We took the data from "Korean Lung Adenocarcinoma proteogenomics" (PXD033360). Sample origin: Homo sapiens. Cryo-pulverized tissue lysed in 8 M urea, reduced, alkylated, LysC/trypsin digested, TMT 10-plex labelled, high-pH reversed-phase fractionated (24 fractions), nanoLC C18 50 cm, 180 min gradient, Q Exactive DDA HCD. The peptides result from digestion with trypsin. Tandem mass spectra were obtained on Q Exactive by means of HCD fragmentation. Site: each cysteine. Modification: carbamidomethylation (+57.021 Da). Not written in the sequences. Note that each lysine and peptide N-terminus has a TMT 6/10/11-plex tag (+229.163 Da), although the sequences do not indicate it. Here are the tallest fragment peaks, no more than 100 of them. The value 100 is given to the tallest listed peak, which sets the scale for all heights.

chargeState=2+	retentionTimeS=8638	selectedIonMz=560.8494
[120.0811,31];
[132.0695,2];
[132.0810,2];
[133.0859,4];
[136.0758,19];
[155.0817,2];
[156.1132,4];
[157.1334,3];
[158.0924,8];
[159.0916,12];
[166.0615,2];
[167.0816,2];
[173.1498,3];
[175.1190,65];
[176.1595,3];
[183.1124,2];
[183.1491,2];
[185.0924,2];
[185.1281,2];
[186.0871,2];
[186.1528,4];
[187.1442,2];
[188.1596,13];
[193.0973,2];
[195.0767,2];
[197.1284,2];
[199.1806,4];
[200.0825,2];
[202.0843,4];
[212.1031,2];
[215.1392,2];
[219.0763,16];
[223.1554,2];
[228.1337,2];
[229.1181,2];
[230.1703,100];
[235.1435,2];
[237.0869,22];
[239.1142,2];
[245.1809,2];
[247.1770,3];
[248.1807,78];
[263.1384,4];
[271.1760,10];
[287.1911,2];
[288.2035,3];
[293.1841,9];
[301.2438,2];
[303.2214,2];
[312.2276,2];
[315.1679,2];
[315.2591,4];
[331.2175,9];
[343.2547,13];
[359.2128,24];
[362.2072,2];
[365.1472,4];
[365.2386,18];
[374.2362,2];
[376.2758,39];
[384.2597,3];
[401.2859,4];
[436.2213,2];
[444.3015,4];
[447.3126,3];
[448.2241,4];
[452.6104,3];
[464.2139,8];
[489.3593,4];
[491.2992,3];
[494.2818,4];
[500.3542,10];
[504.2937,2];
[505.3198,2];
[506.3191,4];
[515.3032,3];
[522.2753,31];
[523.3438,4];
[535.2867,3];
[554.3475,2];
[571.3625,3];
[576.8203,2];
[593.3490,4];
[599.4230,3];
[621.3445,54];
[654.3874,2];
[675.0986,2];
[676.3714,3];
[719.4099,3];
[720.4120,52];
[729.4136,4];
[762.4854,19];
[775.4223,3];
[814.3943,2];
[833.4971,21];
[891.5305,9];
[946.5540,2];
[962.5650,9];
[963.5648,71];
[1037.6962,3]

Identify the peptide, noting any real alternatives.
EYVVLIR [high]

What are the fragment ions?
175.1190 (y1+); 288.2035 (y2+); 401.2859 (y3+); 500.3542 (y4+); 599.4230 (y5+); 762.4854 (y6+); 359.2128 (b1+); 522.2753 (b2+); 621.3445 (b3+); 720.4120 (b4+); 833.4971 (b5+); 158.0924 (y1-NH3+); 271.1760 (y2-NH3+); 384.2597 (y3-NH3+); 331.2175 (a1+); 494.2818 (a2+); 593.3490 (a3+); 312.2276 (internal-VVL); 362.2072 (internal-YVV); 136.0758 (imm. Y); 230.1703 (tag ion)

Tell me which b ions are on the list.
b1, b2, b3, b4 and b5.